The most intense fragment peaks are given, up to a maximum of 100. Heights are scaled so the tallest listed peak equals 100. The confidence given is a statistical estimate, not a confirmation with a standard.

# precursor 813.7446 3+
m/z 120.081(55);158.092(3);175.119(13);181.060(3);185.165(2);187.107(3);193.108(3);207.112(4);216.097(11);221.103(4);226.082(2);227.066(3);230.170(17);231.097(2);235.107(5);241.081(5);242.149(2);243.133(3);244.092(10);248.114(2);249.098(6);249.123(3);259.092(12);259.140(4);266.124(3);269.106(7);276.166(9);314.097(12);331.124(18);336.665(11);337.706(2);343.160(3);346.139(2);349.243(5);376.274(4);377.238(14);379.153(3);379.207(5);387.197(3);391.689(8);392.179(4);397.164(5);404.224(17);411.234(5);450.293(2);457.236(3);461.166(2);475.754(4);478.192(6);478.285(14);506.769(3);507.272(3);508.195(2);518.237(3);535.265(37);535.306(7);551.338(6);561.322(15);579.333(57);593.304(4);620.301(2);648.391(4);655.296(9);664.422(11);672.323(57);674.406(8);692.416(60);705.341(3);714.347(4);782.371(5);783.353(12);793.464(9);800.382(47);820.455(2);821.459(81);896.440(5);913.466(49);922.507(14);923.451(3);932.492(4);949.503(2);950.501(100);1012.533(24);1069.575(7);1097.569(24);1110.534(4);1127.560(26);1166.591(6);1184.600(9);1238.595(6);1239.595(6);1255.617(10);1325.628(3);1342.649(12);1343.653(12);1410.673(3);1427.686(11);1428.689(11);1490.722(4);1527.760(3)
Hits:
- [TMT6plex]-FTTIEEFSQDVLQHMQTR (very high, 99%)
Share of listed intensity explained: 91%
Bonds covered: 17 of 17
From protein: Mitoguardin (Miga, Q9W3F7)
Residues whose order the peaks leave open: none
Ions assigned: 120.08 immonium F | 158.09 y1-17 | 175.12 y1 | 207.11 int(FS-28) | 216.10 int(SQ) | 230.17 cleaved tag | 231.10 int(EE-28) | 235.11 int(FS) | 241.08 int(EE-18) | 242.15 int(LQ) | 243.13 int(IE) | 244.09 int(QD) | 259.09 int(EE) | 259.14 y2-17 | 266.12 int(QH) | 269.11 int(HM) | 276.17 y2 | 331.12 int(SQD) | 336.67 y5^2+ | 343.16 int(QDV) | 349.24 a1 | 377.24 b1 | 379.21 int(LQH) | 387.20 y3-17 | 391.69 y6-18^2+ | 392.18 y6-17^2+ | 397.16 int(QHM) | 404.22 y3 | 450.29 a2 | 457.24 y7^2+ | 478.19 int(FSQD) | 478.29 b2 | 506.77 y8^2+ | 507.27 y8^2+ isotope | 518.24 y4-17 | 535.27 y4 | 551.34 a3 | 561.32 b3-18 | 579.33 b3 | 655.30 y5-17 | 664.42 a4 | 672.32 y5 | 674.41 b4-18 | 692.42 b4 | 782.37 y6-18 | 783.35 y6-17 | 793.46 a5 | 800.38 y6 | 821.46 b5 | 896.44 y7-17 | 913.47 y7 | 922.51 a6 | 932.49 b6-18 | 950.50 b6 | 1012.53 y8 | 1069.58 a7 | 1097.57 b7 | 1110.53 y9-17 | 1127.56 y9 | 1166.59 b8-18 | 1184.60 b8 | 1238.60 y10-17 | 1239.60 y10-17 isotope | 1255.62 y10 | 1325.63 y11-17 | 1342.65 y11 | 1343.65 y11 isotope | 1427.69 b10 | 1428.69 b10 isotope

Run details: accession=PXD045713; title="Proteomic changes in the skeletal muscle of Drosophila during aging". The sample comes from Drosophila melanogaster. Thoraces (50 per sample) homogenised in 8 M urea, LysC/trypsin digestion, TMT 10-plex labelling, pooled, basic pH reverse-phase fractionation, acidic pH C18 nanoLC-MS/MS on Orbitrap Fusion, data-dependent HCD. Sample conditions: run type: fraction series; strain: w1118; material: thorax (skeletal muscle), male; mixed conditions: age 1 week and 8 weeks; fraction: 1. Protease: trypsin. MS/MS on Orbitrap Fusion, fragmentation by HCD.